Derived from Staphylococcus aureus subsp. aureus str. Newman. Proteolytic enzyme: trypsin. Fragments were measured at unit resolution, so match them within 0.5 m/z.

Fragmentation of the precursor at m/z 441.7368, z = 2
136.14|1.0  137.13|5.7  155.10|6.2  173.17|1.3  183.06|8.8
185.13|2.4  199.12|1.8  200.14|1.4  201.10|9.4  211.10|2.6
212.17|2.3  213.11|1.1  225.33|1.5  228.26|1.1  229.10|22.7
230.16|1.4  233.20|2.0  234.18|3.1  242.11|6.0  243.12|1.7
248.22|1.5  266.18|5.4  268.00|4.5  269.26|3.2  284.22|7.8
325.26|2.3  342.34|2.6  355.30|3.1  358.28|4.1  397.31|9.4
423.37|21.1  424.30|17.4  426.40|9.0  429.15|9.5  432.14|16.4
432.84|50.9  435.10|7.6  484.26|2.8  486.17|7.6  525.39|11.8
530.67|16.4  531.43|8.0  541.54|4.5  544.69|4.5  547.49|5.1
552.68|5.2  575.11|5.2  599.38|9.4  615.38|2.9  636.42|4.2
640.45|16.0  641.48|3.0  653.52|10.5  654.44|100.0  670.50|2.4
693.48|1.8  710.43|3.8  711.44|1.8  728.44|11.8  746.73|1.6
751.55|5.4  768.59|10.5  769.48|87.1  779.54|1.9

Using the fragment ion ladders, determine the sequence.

The uncharged mass of the precursor at m/z 441.7368 (2+) is 881.459 Da.

y ladder from the C-terminus, baseline water + proton = 19.018:
y ion 155.10: +136.08 = an unread stretch
y ion 284.22: +129.12 = E
y ion 397.31: +113.09 = L/I
y ion 525.39: +128.08 = K/Q
y ion 654.44: +129.05 = E
y ion 769.48: +115.04 = D
From the last y ion up to MH+: 112.99 = L/I

b series | from N-terminus | start H+ (1.007):
b2 229.10: +228.09 = a gap consistent with D + L/I, or E + V, or M + P, or N + N
b3 358.28: +129.18 = E
b4 486.17: +127.89 = K/Q
b5 599.38: +113.21 = L/I
b6 728.44: +129.06 = E
What is left from the last b ion to MH+ less water: 136.02 = an unread stretch

These singly charged ions give only part of the sequence: LDE(K/Q)LE{136.08}. L stands for leucine or isoleucine, which have the same mass.

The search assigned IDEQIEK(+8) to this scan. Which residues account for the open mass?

Gap 136.08 -> K(+8) (136.109)
Peptide mass: 881.459 Da (calculated).

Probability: 0.99
Peak assignments:
155.10 y1
284.22 y2
397.31 y3
525.39 y4
654.44 y5
769.48 y6
229.10 b2
358.28 b3
486.17 b4
599.38 b5
728.44 b6
137.13 y1-H2O
266.18 y2-H2O
636.42 y5-H2O
211.10 b2-H2O
710.43 b6-H2O
201.10 a2
432.84 prec-H2O^2